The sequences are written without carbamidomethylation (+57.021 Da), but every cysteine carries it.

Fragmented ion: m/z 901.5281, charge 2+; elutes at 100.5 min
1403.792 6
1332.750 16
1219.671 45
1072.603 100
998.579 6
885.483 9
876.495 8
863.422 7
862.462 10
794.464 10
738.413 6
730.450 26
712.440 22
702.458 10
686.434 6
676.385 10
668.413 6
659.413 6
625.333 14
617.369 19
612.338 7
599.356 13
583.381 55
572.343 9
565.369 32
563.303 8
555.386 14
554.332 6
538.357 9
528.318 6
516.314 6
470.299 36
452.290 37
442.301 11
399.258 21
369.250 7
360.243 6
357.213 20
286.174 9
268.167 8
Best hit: LTLAALFPLWLDISTK, high, 98%
Monoisotopic mass: 1801.0390 Da
Backbone bonds with an ion: 8 of 15
Source protein: Trehalase (EDS130_LOCUS12767, A0A814DRW0)
Location: 346-361
Order taken from the database: L1-T2, L3-A4, P8-L9, D12-K16
Fragment annotation: 563.303 y5, 676.385 y6, 862.462 y7, 1072.603 y9, 1219.671 y10, 1332.750 y11, 1403.792 y12, 794.464 y14²⁺, 399.258 b4, 470.299 b5, 583.381 b6, 730.450 b7, 452.290 b5-H2O, 565.369 b6-H2O, 712.440 b7-H2O, 442.301 a5, 555.386 a6, 702.458 a7, 268.167 int(TLA-H2O), 286.174 int(TLA), 357.213 int(TLAA), 369.250 int(LAAL), 625.333 int(PLWLD), 738.413 int(PLWLDI)

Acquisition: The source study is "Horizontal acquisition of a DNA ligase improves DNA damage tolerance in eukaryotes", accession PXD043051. Derived from Adineta vaga. The sample: material: whole animal soluble protein extract. The protease here was trypsin. Run on timsTOF Pro.